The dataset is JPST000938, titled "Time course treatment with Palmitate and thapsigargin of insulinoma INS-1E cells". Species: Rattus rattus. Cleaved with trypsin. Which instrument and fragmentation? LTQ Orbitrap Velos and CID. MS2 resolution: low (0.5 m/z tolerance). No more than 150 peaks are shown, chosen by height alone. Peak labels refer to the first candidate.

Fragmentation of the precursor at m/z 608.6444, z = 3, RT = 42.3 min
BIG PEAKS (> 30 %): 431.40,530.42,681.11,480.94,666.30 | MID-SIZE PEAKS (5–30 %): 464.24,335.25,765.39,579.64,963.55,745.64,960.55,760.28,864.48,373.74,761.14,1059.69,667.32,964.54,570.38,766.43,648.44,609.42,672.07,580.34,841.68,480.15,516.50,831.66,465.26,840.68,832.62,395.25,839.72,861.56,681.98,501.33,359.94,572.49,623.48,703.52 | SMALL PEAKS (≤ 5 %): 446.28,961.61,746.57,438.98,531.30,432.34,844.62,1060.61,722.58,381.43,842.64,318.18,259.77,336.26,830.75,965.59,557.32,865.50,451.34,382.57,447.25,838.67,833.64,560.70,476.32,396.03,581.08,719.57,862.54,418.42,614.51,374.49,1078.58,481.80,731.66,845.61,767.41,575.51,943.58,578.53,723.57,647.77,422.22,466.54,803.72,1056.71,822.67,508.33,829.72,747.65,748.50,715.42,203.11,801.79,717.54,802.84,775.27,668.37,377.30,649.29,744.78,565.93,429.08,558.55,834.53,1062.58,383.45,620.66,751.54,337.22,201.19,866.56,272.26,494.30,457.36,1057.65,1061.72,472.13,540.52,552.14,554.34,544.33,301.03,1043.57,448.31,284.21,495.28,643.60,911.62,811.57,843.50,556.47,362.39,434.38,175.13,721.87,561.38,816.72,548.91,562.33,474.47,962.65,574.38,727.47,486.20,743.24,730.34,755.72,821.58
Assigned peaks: y2 +C[+57.0215]R (335.25) | y3 +E (464.24) | y5 +SD (666.30) | y6 +V (765.39) | y7 +V (864.48) | y8 +V (963.55) | y9 +D (1078.58) | b4^2 (373.74) | b5 +D (861.56) | b5^2 (431.40) | b6 +V (960.55) | b6^2 (480.94) | b7 +V (1059.69) | b7^2 (530.42) | b9^2 +VS (623.48) | b10^2 +D (681.11) | b11^2 +E (745.64) | y2-NH3 (318.18) | y3-H2O (446.28) | y3+i (465.26) | y5+i (667.32) | y6+i (766.43) | b5+i (862.54) | y7+i (865.50) | b6+i (961.61) | y8+i (964.54) | b7+i (1060.61)
Proposed peptide: [+304.2054]-GRVEDVVVSDEC[+57.0215]R 99%
Modifications: an iTRAQ 8-plex tag on the N-terminus and carbamidomethylation on C12 | Elemental formula: C67[13C]7H126N23[15N]O27S | Backbone bonds with an ion: 8 of 12 | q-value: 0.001 | Order taken from the database: G1-E4, C12-R13